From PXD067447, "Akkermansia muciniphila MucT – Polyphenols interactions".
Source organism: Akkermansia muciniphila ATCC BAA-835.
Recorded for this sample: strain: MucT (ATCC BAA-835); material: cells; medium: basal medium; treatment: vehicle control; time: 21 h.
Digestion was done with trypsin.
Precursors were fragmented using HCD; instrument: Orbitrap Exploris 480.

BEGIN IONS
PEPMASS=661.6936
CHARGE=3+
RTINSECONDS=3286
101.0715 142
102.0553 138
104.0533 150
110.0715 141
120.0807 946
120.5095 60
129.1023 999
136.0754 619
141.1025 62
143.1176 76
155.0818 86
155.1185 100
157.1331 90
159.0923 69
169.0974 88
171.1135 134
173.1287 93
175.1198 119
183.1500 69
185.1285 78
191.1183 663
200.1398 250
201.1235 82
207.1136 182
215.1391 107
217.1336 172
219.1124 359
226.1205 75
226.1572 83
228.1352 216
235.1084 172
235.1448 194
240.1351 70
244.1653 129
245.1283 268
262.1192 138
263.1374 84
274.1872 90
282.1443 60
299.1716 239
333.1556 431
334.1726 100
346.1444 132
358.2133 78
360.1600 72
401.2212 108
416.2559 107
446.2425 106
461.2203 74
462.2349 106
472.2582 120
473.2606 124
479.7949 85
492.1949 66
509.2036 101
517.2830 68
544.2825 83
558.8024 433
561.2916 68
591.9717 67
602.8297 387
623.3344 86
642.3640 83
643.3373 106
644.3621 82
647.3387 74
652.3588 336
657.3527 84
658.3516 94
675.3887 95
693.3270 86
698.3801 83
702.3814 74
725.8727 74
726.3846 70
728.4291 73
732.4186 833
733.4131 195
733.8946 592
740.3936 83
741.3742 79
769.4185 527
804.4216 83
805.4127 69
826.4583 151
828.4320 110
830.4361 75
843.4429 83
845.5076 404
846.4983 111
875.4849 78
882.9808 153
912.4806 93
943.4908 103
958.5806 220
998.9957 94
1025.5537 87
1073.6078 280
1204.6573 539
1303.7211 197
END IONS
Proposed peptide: AFNLAYVMDLIGMKQLR, probability 99%
Mods: none
Bonds covered: 13 of 16
From protein: Glutaminase (glsA, B2UL96)
Measured neutral mass: 1982.059 Da
Order not shown by the fragments: A1-F2, M13-K14, Q15-L16
Fragment matches:
120.0807: imm(F)
732.4186: y(6)
191.1183: a(2)
136.0754: imm(Y)
733.8946: y(12)^2
1204.6573: y(10)
769.4185: y(13)^2
333.1556: b(3)
845.5076: y(7)
602.8297: y(10)^2
219.1124: b(2)
652.3588: y(11)^2
1073.6078: y(9)
200.1398: internal NL-28
299.1716: internal NLA
958.5806: y(8)
228.1352: internal NL
1303.7211: y(11)
235.1448: internal YV-28
207.1136: internal AY-28
235.1084: internal AY
882.9808: y(15)^2
104.0533: imm(M)
101.0715: imm(Q)
262.1192: internal FN
171.1135: internal IG
346.1444: internal VMD
175.1198: y(1)
416.2559: y(3)
446.2425: b(4)
462.2349: internal NLAY
509.2036: internal YVMD
675.3887: y(5)
157.1331: internal LA-28
479.7949: y(8)^2
263.1374: internal YV
185.1285: internal LA
143.1176: internal IG-28
360.1600: internal MDL
517.2830: b(5)